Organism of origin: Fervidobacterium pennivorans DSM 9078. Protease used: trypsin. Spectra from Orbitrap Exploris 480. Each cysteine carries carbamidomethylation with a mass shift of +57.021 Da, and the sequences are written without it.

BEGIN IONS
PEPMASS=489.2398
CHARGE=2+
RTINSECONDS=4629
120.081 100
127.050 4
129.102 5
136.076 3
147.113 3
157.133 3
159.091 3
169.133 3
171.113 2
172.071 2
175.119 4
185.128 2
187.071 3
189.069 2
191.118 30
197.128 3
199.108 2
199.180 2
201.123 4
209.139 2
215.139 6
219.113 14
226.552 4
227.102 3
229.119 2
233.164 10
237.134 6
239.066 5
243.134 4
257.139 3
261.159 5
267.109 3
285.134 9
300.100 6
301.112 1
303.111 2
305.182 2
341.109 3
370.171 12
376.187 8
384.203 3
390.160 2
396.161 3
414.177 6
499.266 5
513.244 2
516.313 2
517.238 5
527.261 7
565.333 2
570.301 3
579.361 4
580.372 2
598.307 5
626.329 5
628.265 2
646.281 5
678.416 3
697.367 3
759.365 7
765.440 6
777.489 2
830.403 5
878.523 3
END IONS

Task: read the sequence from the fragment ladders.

The precursor's neutral mass is 976.465 Da, given m/z 489.2398 and charge 2+.

y ladder, read from the C-terminal end, beginning with water plus a proton (19.018):
y(n) 370.171: +351.153 = a gap that this step does not resolve
y(n) 517.238: +147.067 = F
y(n) 646.281: +129.043 = E
y(n) 759.365: +113.084 = L/I
y(n) 830.403: +71.038 = A
How far from the last y ion to MH+? 147.07 = F

Result: FALEF[351.153], incomplete where a mass is shown. Any L could be I.

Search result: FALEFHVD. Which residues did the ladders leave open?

351.153 Da is HVD, whose residues add up to 351.154.
Calculated mass 976.465 Da; observed 976.465 Da.

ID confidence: 0.99
Explained peaks: 370.171 y3, 517.238 y4, 646.281 y5, 759.365 y6, 830.403 y7, 219.113 b2, 628.265 y5-H2O, 191.118 a2, 157.133 AL-CO internal, 185.128 AL internal, 209.139 HV-CO internal, 215.139 LE-CO internal, 237.134 HV internal, 243.134 LE internal, 257.139 FH-CO internal, 285.134 FH internal, 384.203 FHV internal, 414.177 EFH internal, 513.244 EFHV internal, 527.261 LEFH internal, 120.081 immonium F